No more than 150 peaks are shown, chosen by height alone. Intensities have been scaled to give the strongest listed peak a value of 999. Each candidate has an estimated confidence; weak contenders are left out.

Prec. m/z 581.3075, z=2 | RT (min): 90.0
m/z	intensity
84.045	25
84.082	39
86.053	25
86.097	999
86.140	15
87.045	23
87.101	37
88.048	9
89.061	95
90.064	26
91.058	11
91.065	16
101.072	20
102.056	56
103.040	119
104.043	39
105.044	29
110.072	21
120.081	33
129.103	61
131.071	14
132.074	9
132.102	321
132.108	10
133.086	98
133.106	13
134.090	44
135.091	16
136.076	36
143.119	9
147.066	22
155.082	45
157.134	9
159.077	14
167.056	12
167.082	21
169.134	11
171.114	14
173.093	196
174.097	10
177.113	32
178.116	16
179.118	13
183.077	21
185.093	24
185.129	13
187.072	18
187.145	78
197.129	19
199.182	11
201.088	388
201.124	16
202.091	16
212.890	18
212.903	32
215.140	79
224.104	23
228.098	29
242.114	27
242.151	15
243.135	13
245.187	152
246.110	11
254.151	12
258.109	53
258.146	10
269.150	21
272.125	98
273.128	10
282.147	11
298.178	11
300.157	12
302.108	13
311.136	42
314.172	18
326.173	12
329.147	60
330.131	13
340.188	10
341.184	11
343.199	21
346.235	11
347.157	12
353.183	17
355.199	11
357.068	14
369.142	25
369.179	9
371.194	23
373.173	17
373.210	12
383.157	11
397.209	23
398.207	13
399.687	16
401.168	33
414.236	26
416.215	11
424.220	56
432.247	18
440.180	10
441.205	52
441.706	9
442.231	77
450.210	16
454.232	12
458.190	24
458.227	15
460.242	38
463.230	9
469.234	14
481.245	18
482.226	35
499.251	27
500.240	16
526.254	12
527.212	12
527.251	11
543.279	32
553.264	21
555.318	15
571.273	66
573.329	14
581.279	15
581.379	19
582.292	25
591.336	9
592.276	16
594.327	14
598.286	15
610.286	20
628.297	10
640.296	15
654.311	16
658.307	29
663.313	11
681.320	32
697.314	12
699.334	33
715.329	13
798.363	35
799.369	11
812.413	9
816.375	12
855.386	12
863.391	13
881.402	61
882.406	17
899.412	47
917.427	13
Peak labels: 84.045 [imm(E-H2O)] | 86.097 [imm(L/I)] | 87.101 [imm(L/I) isotope] | 102.056 [imm(E)] | 132.102 [y1] | 133.106 [y1 isotope] | 143.119 [int(GL-CO)] | 159.077 [int(GT)] | 171.114 [int(GL)] | 173.093 [a2] | 174.097 [a2 isotope] | 183.077 [b2-H2O] | 187.072 [int(EG)] | 187.145 [int(TL-CO)] | 197.129 [int(TL-H2O)] | 201.088 [b2] | 201.124 [int(LS)] | 202.091 [b2 isotope] | 215.140 [int(TL)] | 228.098 [int(SGT-H2O)] | 245.187 [y2] | 246.110 [int(SGT)] | 258.109 [int(AEG)] | 258.146 [int(GLS)] | 272.125 [b3] | 273.128 [b3 isotope] | 282.147 [int(EGL-H2O)] | 300.157 [int(EGL)] | 330.131 [int(EAE)] | 346.235 [y3] | 347.157 [int(SGTT)] | 371.194 [int(AEGL)] | 373.173 [a4] | 373.210 [int(GTTL)] | 383.157 [b4-H2O] | 401.168 [b4] | 440.180 [b5-H2O] | 458.190 [b5] | 543.279 [a6] | 553.264 [b6-H2O] | 571.273 [b6] | 573.329 [y6-H2O] | 591.336 [y6] | 640.296 [b7-H2O] | 658.307 [b7] | 697.314 [b8-H2O] | 715.329 [b8] | 798.363 [b9-H2O] | 799.369 [b9-H2O isotope] | 816.375 [b9] | 899.412 [b10-H2O] | 917.427 [b10]
Top hit: AEAEGLSGTTLL
Confidence: 99%
Calculated mass: 1160.5925 Da
Mass error: +6.9 ppm
Intensity explained: 58%
Bonds covered: 10 of 11
Precursor neutral mass: 1160.600 Da
Order taken from the database: A1-E2

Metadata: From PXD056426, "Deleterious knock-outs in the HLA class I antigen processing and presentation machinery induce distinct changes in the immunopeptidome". Organism(s): Homo sapiens. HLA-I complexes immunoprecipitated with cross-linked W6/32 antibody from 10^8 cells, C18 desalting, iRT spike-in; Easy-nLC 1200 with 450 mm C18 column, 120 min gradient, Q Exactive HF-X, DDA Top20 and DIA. Sample details: strain: HAP1; material: cultured cells; extract: HLA class I immunopeptides (W6/32 immunoprecipitation). Proteolytic digestion was not part of the sample preparation. Fragmented by HCD.